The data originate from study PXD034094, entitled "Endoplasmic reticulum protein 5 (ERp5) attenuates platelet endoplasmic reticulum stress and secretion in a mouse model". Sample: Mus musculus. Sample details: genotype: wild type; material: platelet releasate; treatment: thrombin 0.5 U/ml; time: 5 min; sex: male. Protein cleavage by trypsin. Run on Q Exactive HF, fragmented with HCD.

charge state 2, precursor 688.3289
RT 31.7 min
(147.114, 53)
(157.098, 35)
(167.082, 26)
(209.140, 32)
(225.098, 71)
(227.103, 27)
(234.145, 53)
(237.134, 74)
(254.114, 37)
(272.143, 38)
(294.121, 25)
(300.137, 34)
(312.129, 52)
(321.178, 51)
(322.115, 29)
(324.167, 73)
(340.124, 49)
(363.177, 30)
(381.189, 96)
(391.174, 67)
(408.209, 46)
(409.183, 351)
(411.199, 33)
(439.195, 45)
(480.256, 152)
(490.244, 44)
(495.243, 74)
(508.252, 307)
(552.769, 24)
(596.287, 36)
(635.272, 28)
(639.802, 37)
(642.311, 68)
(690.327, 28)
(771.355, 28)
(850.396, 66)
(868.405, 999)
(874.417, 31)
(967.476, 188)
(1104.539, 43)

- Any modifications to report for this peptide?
  The answer is no.

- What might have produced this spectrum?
  PSSHVPEFSSSSK - confident, 99%

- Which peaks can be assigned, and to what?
  y1 = 147.114, y2 = 234.145, y3 = 321.178, y4 = 408.209, y5 = 495.243, y6 = 642.311, y7 = 771.355, y8 = 868.405, y9 = 967.476, y10 = 1104.539, y10^2 = 552.769, y11^2 = 596.287, y12^2 = 639.802, b4 = 409.183, b5 = 508.252, y8-H2O = 850.396, b2-H2O = 167.082, b3-H2O = 254.114, b4-H2O = 391.174, b5-H2O = 490.244, a2 = 157.098, a4 = 381.189, a5 = 480.256, internal-HV-CO = 209.140, internal-SH = 225.098, internal-PE = 227.103, internal-HV = 237.134, internal-SSH-H2O = 294.121, internal-SSH = 312.129, internal-SHV = 324.167, internal-SSHV = 411.199, internal-PEFSSS = 635.272

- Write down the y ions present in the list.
  y1, y2, y3, y4, y5, y6, y7, y8, y9, y10, y11 and y12.